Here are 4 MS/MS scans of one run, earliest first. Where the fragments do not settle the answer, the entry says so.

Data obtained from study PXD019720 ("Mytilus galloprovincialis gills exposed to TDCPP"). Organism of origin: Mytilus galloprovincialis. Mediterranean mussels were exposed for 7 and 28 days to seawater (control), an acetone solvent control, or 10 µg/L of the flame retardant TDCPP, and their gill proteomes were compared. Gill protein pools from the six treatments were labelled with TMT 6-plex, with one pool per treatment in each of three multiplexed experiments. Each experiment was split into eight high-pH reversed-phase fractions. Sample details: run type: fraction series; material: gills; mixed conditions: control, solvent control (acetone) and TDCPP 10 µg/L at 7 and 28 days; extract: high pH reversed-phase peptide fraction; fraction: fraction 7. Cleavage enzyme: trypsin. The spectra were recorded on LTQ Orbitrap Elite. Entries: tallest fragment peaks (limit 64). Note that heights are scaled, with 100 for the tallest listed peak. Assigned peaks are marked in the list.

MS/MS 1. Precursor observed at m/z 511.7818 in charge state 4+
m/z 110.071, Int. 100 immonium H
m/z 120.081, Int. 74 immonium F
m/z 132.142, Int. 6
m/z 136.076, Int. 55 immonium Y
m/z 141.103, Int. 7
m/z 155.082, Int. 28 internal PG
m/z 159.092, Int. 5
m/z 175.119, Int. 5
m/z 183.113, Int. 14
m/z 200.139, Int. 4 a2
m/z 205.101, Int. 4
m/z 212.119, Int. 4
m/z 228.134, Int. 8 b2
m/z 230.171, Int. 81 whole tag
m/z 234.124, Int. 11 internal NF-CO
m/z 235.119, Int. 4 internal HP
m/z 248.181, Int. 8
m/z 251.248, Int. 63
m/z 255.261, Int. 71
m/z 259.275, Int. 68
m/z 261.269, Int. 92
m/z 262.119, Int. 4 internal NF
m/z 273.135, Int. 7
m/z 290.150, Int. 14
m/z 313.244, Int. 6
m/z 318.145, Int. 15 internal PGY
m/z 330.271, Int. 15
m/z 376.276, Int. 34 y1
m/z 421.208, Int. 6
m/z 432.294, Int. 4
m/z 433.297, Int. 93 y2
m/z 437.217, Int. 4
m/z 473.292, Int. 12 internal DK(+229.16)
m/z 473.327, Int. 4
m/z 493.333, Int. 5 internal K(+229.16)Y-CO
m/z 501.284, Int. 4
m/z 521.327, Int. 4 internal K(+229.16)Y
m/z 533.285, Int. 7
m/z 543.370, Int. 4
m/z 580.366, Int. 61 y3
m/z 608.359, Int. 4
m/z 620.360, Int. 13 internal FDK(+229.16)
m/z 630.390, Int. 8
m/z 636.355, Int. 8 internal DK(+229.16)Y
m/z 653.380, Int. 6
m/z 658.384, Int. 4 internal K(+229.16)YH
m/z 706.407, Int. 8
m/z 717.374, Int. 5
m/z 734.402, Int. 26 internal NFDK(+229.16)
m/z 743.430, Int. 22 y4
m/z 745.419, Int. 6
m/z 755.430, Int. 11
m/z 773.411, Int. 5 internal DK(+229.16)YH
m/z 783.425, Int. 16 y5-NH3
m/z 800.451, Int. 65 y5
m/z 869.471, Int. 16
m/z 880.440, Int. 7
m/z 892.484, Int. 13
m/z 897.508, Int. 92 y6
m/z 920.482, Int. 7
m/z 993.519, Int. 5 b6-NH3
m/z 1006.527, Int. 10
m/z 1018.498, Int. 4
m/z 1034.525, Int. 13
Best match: INFDK(+229.16)YHPGYFGK(+229.16)
Chance of being right: 99%
Calculated mass: 2043.0984 Da
Explained intensity: 61%
Precursor neutral mass: 2043.098 Da
Order not fixed by the main ion series: I1-N2, F3-H7

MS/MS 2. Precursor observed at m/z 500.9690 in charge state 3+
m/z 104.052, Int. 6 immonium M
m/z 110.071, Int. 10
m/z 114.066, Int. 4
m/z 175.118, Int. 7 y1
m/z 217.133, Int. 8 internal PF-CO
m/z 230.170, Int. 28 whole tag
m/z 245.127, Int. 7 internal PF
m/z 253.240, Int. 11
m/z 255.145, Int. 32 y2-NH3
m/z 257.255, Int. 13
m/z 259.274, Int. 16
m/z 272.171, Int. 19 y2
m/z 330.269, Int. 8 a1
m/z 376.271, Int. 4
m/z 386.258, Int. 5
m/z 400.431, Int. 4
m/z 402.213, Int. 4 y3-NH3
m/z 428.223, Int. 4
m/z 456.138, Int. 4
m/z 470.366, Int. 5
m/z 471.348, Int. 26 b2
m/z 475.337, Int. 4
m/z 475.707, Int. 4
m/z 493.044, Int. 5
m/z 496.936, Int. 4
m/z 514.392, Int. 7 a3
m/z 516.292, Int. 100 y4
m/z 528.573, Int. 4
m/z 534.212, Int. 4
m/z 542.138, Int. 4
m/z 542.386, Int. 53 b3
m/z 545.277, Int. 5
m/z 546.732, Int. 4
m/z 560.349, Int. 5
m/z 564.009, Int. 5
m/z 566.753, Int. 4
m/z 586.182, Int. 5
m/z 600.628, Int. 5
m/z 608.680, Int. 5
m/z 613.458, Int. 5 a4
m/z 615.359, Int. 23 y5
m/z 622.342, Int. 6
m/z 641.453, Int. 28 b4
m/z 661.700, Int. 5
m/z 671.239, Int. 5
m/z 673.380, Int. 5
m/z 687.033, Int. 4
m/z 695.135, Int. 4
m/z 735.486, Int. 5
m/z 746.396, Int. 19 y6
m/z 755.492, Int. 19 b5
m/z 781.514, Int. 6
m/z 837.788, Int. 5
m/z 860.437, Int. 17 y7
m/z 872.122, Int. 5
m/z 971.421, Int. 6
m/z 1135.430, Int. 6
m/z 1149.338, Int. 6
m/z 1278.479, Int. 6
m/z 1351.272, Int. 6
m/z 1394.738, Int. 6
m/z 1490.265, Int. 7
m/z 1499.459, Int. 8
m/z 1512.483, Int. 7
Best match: K(+229.16)LAVNMVPFPR
Chance of being right: 50%
Lower-ranked matches: K(+229.16)IAVNMVPFPR - 50%
I/L variants: identical fragment masses.
Precursor neutral mass: 1499.885 Da

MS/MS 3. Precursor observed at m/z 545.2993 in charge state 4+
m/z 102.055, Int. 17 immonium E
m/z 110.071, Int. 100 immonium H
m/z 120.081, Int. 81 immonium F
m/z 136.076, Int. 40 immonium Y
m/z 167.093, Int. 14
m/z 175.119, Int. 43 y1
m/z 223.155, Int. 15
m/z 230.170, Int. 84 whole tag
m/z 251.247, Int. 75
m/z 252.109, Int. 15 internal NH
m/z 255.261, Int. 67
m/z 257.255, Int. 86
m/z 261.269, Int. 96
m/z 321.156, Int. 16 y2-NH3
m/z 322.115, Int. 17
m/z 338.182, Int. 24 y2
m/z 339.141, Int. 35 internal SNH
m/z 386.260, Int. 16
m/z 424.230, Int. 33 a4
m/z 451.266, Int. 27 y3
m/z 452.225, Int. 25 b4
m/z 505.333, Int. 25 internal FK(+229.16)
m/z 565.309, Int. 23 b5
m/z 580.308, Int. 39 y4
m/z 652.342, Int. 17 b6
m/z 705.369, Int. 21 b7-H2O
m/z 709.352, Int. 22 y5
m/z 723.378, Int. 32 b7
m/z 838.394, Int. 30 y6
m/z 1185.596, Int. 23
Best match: LSNHLSALFK(+229.16)EEELYR
Chance of being right: 99%
Calculated mass: 2177.1684 Da
Explained intensity: 65%
Precursor neutral mass: 2177.168 Da
Order not fixed by the main ion series: L1-H4, L8-K10

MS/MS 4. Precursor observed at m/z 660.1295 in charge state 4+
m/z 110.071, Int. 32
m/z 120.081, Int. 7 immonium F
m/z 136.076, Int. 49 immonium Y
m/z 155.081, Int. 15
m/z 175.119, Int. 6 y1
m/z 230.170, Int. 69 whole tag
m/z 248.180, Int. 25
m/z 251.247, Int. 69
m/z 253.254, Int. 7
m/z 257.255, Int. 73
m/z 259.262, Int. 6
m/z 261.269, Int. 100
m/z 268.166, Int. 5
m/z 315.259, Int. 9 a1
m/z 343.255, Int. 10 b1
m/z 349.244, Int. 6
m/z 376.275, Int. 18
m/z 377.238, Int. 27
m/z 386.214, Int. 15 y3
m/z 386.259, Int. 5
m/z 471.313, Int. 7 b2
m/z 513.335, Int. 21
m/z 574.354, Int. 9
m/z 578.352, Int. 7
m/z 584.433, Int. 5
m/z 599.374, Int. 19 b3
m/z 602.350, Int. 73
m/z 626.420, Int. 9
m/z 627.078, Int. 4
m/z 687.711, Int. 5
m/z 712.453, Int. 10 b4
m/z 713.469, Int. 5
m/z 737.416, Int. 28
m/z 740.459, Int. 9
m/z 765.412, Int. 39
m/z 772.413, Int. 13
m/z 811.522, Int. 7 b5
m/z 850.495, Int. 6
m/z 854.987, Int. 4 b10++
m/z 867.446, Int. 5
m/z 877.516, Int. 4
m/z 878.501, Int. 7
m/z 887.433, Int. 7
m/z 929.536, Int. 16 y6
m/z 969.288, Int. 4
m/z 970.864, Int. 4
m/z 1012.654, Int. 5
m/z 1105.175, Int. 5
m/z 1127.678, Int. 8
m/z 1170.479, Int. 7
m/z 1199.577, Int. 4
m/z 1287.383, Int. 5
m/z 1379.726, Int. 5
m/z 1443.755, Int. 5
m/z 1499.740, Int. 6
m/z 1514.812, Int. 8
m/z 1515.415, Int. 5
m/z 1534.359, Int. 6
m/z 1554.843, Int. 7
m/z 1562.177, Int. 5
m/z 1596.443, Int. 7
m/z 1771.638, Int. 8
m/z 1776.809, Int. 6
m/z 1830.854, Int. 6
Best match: (+229.16)-IQQLVK(+229.16)DYFN(+0.98)GK(+229.16)EPNR
Chance of being right: 55%
Precursor neutral mass: 2636.489 Da